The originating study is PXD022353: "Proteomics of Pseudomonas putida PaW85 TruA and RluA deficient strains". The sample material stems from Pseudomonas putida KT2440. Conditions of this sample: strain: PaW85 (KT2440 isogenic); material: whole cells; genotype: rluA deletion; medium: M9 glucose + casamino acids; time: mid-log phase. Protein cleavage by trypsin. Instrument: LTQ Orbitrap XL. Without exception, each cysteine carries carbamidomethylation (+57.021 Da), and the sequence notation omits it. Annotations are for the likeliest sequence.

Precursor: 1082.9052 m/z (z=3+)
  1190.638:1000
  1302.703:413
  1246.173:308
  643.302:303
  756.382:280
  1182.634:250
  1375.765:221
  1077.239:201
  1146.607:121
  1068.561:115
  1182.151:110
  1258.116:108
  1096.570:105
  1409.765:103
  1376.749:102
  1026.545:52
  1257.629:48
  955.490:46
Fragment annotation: y10 1190.638; y12 1375.765; y21(2+) 1146.607; y22(2+) 1182.151; y23(2+) 1246.173; y24(2+) 1302.703; b6 643.302; b7 756.382; b9 955.490; b10 1068.561; precursor-17(3+) 1077.239
Interpretation: GDKENVIQAIQAGVSDFVGKPFTNEQLLTK
Confidence in the match: 60%
Alternatives: anything else (40%)
Neutral mass: 3245.694 Da